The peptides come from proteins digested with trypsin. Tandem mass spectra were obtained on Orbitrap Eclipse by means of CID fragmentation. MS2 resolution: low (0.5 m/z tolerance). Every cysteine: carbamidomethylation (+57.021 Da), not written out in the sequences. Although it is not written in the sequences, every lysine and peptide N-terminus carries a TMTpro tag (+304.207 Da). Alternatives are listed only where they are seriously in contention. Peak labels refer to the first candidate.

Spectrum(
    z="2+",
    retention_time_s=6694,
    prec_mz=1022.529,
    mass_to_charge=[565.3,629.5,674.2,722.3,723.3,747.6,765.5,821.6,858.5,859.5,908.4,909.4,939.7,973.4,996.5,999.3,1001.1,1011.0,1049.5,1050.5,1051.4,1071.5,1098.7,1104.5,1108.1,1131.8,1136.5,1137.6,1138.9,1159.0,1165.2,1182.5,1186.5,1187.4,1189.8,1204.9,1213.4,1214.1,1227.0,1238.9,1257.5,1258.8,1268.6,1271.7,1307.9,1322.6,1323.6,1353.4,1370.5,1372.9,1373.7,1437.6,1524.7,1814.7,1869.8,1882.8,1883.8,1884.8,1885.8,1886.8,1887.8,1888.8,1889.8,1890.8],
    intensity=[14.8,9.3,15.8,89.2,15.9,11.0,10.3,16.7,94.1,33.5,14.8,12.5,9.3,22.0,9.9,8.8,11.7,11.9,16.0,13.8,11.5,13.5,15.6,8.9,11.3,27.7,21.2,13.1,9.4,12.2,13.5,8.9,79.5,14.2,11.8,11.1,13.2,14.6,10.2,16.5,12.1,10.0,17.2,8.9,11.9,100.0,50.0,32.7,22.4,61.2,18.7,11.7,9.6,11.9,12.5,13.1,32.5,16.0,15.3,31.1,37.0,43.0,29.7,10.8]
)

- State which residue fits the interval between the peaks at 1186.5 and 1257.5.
  Between the peaks lies a gap of 71.0, matching alanine (A), for which the residue mass is 71.0.

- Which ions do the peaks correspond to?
  674.2 [y5]; 858.5 [y7]; 973.4 [y8]; 1136.5 [y9]; 1322.6 [y10]; 1437.6 [y11]; 1524.7 [y12]; 722.3 [b5]; 908.4 [b6]; 1071.5 [b7]; 1186.5 [b8]; 1257.5 [b9]; 1370.5 [b10]; 1869.8 [b14]; 723.3 [b5 13C]; 859.5 [y7 13C]; 1137.6 [y9 13C]; 1187.4 [b8 13C]; 1323.6 [y10 13C]

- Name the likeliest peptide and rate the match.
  {"GSASDWYDALCILLR": "confident"}

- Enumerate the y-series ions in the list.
  y5, y7, y8, y9, y10, y11 and y12.

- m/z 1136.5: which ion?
  The peak at m/z 1136.5 belongs to y9, i.e. the last 9 residues (YDALCILLR), charge 1+.

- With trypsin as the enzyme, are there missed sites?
  There are none.

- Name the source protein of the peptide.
  Ubiquitin carboxyl-terminal hydrolase 9X (USP9X, Q93008), residues 2065 to 2079.